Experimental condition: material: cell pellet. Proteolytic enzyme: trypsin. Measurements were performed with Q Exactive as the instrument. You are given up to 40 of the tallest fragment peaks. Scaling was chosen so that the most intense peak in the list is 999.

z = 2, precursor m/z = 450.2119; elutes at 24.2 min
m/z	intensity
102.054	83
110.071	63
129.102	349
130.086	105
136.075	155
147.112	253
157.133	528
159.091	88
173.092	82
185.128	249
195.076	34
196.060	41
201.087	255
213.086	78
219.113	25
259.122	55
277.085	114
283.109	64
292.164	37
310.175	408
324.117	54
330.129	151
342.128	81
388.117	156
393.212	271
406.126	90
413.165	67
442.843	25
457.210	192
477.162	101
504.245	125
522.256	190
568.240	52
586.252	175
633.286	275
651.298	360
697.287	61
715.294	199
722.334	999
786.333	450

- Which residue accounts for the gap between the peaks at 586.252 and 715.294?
  Between the peaks lies a gap of 129.042, matching glutamate (E), for which the residue mass is 129.043.

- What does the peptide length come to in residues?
  7 residues long.

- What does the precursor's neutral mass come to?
  From (m/z − 1.00728) × 2 we get 898.409 Da.

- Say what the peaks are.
  y(1) +K 147.112 | y(2) +Y 310.175 | y(3) +M[Oxidation] 457.210 | y(4) +E 586.252 | y(5) +E 715.294 | y(6) +A 786.333 | b(2) +IA 185.128 | y(1)-18 129.102 | y(1)-17 130.086 | y(2)-18 292.164 | y(3)-64 393.212 | y(4)-64 522.256 | y(4)-18 568.240 | y(5)-64 651.298 | y(5)-18 697.287 | y(6)-64 722.334 | a(2) 157.133 | internal AEE 330.129 | internal EEM[Oxidation]-18 388.117 | internal EEM[Oxidation] 406.126 | internal AEEM[Oxidation] 477.162 | imm. E 102.054 | imm. Y 136.075

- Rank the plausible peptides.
  IAEEM[Oxidation]YK [secure, 99%]